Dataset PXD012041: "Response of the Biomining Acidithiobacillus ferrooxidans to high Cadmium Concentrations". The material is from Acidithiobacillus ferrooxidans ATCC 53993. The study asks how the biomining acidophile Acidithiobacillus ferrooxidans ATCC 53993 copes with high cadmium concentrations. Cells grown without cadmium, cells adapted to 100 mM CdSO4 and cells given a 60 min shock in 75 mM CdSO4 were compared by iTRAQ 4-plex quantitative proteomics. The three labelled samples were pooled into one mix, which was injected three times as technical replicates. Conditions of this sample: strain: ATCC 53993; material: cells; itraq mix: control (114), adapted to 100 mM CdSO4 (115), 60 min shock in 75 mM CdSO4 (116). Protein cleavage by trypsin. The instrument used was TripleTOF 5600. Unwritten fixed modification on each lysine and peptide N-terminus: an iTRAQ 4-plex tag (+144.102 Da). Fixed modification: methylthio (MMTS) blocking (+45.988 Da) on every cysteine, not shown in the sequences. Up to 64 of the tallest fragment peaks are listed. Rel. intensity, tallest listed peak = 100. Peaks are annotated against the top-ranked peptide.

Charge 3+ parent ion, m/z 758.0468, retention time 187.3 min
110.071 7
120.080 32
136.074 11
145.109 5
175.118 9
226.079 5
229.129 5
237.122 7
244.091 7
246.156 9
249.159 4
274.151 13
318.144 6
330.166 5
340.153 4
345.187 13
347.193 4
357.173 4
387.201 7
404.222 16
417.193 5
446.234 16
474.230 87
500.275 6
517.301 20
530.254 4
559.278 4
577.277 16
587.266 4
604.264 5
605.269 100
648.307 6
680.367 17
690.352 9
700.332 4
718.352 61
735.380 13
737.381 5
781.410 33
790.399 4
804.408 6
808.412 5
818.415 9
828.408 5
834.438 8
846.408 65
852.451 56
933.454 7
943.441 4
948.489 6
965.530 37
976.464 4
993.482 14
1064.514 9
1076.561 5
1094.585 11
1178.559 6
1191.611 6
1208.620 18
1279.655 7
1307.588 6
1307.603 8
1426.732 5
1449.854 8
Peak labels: 175.118 = y1 +R | 246.156 = y2 +A | 404.222 = y4 +GT | 517.301 = y5 +L | 680.367 = y6 +Y | 781.410 = y7 +T | 852.451 = y8 +A | 965.530 = y9 +L | 1094.585 = y10 +E | 1208.620 = y11 +N | 1279.655 = y12 +A | 1426.732 = y13 +F | 834.438 = y15^2 +LQ | 274.151 = b1 +E | 345.187 = b2 +A | 474.230 = b3 +E | 605.269 = b4 +M | 718.352 = b5 +L | 846.408 = b6 +Q | 993.482 = b7 +F | 1064.514 = b8 +A | 1178.559 = b9 +N | 1307.603 = b10 +E | 229.129 = y2-17 | 387.201 = y4-17 | 500.275 = y5-17 | 1076.561 = y10-18 | 587.266 = b4-18 | 700.332 = b5-18 | 828.408 = b6-18 | 976.464 = b7-17 | 446.234 = a3 | 577.277 = a4 | 818.415 = a6 | 226.079 = NE-18 internal | 244.091 = NE internal | 357.173 = NEL internal | 120.080 = Imm-F | 136.074 = Imm-Y | 145.109 = tag ion
Interpretation: EAEMLQFANELATYLGTAR, very strong
PTMs: only the fixed ones
Elemental formula: C97[13C]3H158N25[15N]O32S
Calculated mass: 2271.1327 Da
Bond coverage: 17 of 18
Protein match: Host attachment protein (DN052_05630, A0A2W1KT47)
Protein positions: 73-91
Observed mass: 2271.119 Da
Residues whose order the peaks leave open: G16-T17